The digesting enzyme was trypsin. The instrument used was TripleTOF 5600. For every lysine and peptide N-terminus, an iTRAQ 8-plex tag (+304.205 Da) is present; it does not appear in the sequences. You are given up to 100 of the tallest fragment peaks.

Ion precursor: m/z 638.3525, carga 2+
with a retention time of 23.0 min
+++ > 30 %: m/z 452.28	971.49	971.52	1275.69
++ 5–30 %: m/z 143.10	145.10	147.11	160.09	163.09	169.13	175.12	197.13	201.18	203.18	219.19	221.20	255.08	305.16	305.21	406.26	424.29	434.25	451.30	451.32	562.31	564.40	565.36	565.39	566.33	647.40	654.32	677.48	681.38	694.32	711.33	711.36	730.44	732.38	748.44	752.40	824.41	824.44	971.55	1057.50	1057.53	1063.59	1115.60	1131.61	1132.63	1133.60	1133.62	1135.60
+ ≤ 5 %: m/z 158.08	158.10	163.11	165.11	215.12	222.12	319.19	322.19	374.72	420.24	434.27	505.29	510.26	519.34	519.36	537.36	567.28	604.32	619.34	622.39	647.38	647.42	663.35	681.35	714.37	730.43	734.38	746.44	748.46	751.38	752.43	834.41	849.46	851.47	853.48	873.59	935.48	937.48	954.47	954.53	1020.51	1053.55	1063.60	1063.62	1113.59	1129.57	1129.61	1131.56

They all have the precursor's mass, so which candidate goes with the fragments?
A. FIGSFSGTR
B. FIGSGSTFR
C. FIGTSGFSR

Selected: B, FIGSGSTFR. The counts of b and y ions that match are 8 for A, 12 for B and 7 for C.

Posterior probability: 0.99
Explained peaks:
y1-NH3 158.10
y1 175.12
y2-NH3 305.16
cleaved tag 305.21
y2 322.19
a1 424.29
b1 452.28
y4 510.26
a2 537.36
b2 565.36
y5 567.28
b3 622.39
y6 654.32
y7-NH3 694.32
y7 711.36
b5-H2O 748.44
y8 824.41
b6 853.48
b7 954.53
parent 1275.69